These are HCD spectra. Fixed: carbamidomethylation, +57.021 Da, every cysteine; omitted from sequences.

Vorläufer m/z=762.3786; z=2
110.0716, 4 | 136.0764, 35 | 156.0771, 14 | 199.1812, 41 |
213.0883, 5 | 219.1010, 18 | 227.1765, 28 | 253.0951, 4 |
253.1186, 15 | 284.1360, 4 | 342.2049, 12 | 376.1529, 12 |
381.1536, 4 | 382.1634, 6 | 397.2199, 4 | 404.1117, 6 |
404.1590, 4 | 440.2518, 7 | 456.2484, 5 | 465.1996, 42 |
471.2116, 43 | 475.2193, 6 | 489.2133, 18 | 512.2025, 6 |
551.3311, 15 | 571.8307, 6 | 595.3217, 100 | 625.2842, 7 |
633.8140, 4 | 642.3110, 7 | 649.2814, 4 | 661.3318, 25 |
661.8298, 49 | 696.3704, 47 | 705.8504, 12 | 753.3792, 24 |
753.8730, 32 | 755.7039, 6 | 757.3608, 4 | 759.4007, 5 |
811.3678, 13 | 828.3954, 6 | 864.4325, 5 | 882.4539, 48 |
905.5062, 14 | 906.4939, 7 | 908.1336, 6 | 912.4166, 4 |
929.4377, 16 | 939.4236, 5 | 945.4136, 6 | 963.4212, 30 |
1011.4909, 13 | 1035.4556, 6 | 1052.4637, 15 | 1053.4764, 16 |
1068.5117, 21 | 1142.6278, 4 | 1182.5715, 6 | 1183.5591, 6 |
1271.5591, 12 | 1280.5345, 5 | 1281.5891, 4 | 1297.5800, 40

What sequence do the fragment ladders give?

The precursor, m/z 762.3786 with charge state 2+, has neutral mass 1522.743 Da.

The y series goes from the C-terminus, and its starting value is water plus a proton (19.018):
y1 156.0771: +137.0593 = H
y2 284.1360: +128.0589 = Q
y3 397.2199: +113.0839 = L/I
y5 595.3217: +198.1018 = a gap consistent with P + T
y6 696.3704: +101.0487 = T
y7 882.4539: +186.0835 = W
y8 1011.4909: +129.0370 = E
y9 1068.5117: +57.0208 = G
y11 1297.5800: +229.0683 = a gap consistent with D + N
Taking the last y ion from MH+ leaves 226.17 = tentatively L/I + L/I

Start at 1.007 (a proton) and follow the b series from the N-terminus:
b2 227.1765: +226.1692 = tentatively L/I + L/I
b3 342.2049: +115.0284 = D
b4 456.2484: +114.0435 = N
b 642.3110: +186.0626 = a gap consistent with W, or A + D, or E + G
b 828.3954: +186.0844 = W
b 929.4377: +101.0423 = T

These singly charged ions give only part of the sequence: <gap 226.1692>DNGEWT<gap 198.1018>LQH. Mass does not tell L from I, so L stands for either.

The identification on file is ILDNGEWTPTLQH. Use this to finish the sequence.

226.1692 = IL (calculated 226.168)
198.1018 = PT (calculated 198.100)
Peptide mass: 1522.742 Da (calculated).

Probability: 99%
Labelled peaks:
  110.07 imm(H)
  156.08 y1
  199.18 a2
  227.18 b2
  284.14 y2
  342.20 b3
  397.22 y3
  440.25 int. PTLQ
  456.25 b4
  595.32 y5
  625.28 b6-NH3
  642.31 b6
  696.37 y6
  753.38 precursor-H2O++
  753.87 precursor-NH3++
  811.37 b7-NH3
  828.40 b7
  864.43 y7-H2O
  882.45 y7
  912.42 b8-NH3
  929.44 b8
  1011.49 y8
  1068.51 y9
  1297.58 y11